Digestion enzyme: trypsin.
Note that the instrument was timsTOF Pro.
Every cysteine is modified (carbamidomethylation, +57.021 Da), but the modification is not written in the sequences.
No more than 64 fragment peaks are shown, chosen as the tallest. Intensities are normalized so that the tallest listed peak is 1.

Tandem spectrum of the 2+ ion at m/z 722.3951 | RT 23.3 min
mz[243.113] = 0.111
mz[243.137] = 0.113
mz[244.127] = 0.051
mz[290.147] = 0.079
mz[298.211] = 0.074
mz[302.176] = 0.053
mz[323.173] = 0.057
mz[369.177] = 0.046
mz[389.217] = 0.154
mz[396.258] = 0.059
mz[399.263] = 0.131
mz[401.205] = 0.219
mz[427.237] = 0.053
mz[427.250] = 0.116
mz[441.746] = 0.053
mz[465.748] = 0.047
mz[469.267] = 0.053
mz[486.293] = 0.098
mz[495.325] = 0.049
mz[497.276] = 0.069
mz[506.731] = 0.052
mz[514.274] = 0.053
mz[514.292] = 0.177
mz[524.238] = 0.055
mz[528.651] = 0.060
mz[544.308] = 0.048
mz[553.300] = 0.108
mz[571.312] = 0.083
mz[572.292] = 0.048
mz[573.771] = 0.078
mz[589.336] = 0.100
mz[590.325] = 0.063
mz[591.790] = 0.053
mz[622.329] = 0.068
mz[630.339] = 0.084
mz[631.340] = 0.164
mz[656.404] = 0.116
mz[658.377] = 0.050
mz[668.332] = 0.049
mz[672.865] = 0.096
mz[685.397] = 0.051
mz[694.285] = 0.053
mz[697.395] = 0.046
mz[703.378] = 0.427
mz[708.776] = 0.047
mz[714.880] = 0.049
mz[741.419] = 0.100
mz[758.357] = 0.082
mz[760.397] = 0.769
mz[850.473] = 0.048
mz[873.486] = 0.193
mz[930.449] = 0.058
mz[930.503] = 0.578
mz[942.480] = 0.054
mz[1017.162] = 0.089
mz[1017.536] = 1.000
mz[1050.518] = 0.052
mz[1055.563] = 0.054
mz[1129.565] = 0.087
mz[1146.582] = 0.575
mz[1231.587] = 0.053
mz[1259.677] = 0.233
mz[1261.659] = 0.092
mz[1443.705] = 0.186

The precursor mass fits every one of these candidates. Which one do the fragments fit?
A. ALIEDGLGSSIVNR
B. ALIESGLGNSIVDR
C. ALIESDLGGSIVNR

Answer: B
The counts of b and y ions that match are 6 for A, 19 for B and 9 for C.

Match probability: 99%
Annotated peaks: 290.147 (y2), 389.217 (y3), 589.336 (y5), 703.378 (y6), 760.397 (y7), 873.486 (y8), 930.503 (y9), 465.748 (y9(2+)), 1017.536 (y10), 1146.582 (y11), 1259.677 (y12), 630.339 (y12(2+)), 298.211 (b3), 427.250 (b4), 514.292 (b5), 571.312 (b6), 741.419 (b8), 942.480 (b10), 1055.563 (b11), 1129.565 (y11-NH3), 553.300 (b6-H2O), 399.263 (a4), 486.293 (a5), 243.137 (int. IE)